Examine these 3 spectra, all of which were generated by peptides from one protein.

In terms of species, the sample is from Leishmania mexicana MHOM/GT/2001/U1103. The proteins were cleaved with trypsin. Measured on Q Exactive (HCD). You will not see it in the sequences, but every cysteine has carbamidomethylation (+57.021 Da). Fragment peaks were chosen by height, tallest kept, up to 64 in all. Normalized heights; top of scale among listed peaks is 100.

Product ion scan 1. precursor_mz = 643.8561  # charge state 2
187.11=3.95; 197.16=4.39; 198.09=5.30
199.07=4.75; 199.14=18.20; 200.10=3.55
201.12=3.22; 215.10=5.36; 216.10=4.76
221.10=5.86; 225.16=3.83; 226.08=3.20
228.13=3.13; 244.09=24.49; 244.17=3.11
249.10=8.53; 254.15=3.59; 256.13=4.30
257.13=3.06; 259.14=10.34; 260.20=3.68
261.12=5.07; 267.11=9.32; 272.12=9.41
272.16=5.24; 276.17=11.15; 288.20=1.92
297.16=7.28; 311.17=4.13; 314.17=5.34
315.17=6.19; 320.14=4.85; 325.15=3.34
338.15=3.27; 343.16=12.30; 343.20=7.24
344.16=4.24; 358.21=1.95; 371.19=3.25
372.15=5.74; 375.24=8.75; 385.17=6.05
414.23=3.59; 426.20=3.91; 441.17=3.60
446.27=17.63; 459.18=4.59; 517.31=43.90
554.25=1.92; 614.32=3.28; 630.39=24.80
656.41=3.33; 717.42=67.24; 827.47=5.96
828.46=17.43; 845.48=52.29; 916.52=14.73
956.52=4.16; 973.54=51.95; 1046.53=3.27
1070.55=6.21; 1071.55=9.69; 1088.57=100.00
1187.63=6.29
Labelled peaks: y2 276.17, y3 375.24, y4 446.27, y5 517.31, y6 630.39, y7 717.42, y8 845.48, y9 916.52, y10 973.54, y11 1088.57, y12 1187.63, b2 199.14, b3 314.17, b4 371.19, y2-NH3 259.14, y3-NH3 358.21, y8-H2O 827.47, y8-NH3 828.46, y10-NH3 956.52, y11-H2O 1070.55, y11-NH3 1071.55, a4 343.20, internal-VD-CO 187.11, internal-QS-H2O 198.09, internal-AQ 200.10, internal-SI 201.12, internal-VD 215.10, internal-QS 216.10, internal-DGA 244.09, internal-SIA-H2O 254.15, internal-GAQ 257.13, internal-VDG 272.12, internal-SIA 272.16, internal-VDGA 343.16, internal-DGAQ 372.15
Suggested sequence: VVDGAQSIAAVTR
Confidence in the match: high, 99%

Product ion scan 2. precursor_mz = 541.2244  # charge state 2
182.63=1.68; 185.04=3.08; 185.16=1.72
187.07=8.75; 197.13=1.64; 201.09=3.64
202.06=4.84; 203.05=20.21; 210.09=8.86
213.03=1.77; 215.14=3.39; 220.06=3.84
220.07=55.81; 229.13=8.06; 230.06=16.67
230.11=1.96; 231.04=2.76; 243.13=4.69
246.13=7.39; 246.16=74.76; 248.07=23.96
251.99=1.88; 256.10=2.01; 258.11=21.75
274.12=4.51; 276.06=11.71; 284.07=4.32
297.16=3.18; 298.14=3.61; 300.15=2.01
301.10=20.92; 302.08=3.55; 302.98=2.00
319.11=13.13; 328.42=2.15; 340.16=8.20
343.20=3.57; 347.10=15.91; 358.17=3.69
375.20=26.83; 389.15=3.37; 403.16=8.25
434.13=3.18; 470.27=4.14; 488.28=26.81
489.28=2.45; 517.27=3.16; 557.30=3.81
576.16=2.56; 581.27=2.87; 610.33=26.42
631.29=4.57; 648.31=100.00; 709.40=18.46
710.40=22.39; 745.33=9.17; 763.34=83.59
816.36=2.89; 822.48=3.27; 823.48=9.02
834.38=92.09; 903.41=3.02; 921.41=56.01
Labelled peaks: y2 246.16, y3 375.20, y4 488.28, y5 648.31, y6 763.34, y7 834.38, y8 921.41, b2 248.07, b3 319.11, b4 434.13, y2-NH3 229.13, y3-NH3 358.17, y4-H2O 470.27, y6-H2O 745.33, y7-H2O 816.36, b2-H2O 230.06, b3-H2O 301.10, b5-H2O 576.16, a2 220.07, internal-AD 187.07, internal-EA 201.09, internal-LE-CO 215.14, internal-LE 243.13, internal-CL-CO 246.13, internal-CL 274.12, internal-DC 276.06, internal-ADC 347.10, internal-DCL 389.15, internal-CLE 403.16
Suggested sequence: CSADCLEAR
Confidence in the match: high, 99%

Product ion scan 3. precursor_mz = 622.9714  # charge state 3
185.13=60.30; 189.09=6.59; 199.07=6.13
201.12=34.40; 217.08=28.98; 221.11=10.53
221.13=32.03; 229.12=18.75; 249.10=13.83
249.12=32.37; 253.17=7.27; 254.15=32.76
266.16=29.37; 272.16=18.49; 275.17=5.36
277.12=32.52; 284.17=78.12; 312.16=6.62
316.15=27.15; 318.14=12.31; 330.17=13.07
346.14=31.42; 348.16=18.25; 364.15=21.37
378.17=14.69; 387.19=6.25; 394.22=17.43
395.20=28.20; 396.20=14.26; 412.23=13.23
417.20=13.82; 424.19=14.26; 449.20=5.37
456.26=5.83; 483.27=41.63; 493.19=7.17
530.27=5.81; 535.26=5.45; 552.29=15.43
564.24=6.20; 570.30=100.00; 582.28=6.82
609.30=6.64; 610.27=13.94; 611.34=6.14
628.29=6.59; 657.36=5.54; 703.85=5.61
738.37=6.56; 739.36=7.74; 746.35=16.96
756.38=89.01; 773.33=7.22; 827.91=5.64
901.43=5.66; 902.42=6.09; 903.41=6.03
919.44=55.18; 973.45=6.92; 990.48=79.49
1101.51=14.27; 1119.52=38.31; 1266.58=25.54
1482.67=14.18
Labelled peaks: y2 284.17, y3 412.23, y4 483.27, y5 570.30, y6 756.38, y7 919.44, y8 990.48, y9 1119.52, y10 1266.58, y12 1482.67, b2 185.13, b3 272.16, y2-H2O 266.16, y3-H2O 394.22, y3-NH3 395.20, y5-H2O 552.29, y6-H2O 738.37, y7-H2O 901.43, y7-NH3 902.42, y8-NH3 973.45, y9-H2O 1101.51, b3-H2O 254.15, internal-DT-CO 189.09, internal-DT-H2O 199.07, internal-SL 201.12, internal-DT 217.08, internal-TF-CO 221.13, internal-LD 229.12, internal-TF 249.12, internal-FE 277.12, internal-LDT-H2O 312.16, internal-SLD 316.15, internal-LDT 330.17, internal-DTF-H2O 346.14, internal-FEA 348.16, internal-DTF 364.15, internal-TFE 378.17, internal-ASLD 387.19, internal-SLDT 417.20, internal-SAQH 424.19, internal-TFEA 449.20, internal-DTFE 493.19
Suggested sequence: LASLDTFEAYWSAQHK
Confidence in the match: high, 99%

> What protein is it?
Adenylate kinase (LMXM_23_1690, E9AWG6).

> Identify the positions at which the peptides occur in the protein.
CSADCLEAR (228-236), LASLDTFEAYWSAQHK (246-261), VVDGAQSIAAVTR (264-276).

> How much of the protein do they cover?
They cover 13% of the protein, 38 of its 285 residues.